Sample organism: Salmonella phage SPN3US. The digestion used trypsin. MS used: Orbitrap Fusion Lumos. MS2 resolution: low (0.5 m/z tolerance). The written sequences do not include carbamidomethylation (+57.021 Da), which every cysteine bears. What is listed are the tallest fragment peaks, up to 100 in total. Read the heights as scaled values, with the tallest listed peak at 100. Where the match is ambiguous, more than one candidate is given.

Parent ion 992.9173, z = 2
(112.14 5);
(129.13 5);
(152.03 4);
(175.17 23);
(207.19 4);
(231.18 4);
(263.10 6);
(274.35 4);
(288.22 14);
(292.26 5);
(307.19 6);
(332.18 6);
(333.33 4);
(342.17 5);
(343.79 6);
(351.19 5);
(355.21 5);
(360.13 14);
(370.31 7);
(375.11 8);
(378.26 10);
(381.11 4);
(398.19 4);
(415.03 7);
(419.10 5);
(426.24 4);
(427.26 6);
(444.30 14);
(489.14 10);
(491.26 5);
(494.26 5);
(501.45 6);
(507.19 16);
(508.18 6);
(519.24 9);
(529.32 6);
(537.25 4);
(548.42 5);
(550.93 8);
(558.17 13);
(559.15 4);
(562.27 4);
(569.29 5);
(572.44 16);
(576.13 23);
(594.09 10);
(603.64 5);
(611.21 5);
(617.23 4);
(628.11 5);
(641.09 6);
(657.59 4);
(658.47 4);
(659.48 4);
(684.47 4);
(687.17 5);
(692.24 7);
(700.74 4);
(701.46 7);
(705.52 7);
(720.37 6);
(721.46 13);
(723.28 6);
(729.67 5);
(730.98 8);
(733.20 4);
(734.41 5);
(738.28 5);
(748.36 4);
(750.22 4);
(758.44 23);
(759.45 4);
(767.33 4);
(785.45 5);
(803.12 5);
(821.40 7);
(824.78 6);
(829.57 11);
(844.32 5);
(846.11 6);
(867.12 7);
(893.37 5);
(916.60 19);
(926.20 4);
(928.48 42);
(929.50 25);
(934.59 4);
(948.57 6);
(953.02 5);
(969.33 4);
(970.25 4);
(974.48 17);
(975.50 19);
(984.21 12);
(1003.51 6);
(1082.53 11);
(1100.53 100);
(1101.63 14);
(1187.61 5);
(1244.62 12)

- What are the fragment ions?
  1100.53 y11+ | 928.48 y18++ | 576.13 b5-H2O+ | 175.17 y1+ | 758.44 y7+ | 916.60 y9+ | 507.19 b4+ | 572.44 y5+ | 288.22 y2+ | 1101.63 y11+ 13C | 444.30 y4+ | 360.13 b3+ | 984.21 precursor-H2O++ | 1244.62 y13+ | 1082.53 y11-H2O+ | 829.57 y8+ | 489.14 b4-H2O+ | 594.09 b5+ | 701.46 y6+ | 370.31 y3-NH3+ | 508.18 b4+ 13C | 1003.51 y10+ | 427.26 y4-NH3+ | 723.28 b6-H2O+ | 332.18 a3+ | 1187.61 y12+ | 342.17 b3-H2O+ | 759.45 y7+ 13C | 684.47 y6-NH3+

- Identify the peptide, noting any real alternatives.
  * [Acetyl]-SDDM[Oxidation]SM[Oxidation]GSPSSAGEQGVLR	firm, 99%

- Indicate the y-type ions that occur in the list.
  y1, y2, y4, y5, y6, y7, y8, y9, y10, y11, y12, y13 and y18.

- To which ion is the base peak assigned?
  It is y11+ at m/z 1100.53: the last 11 residues (PSSAGEQGVLR), charge 1+.

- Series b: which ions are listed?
  b3, b4 and b5.

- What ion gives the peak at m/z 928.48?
  The ion observed at m/z 928.48 is y18++. It represents the last 18 residues (DDMSMGSPSSAGEQGVLR), charge 2+.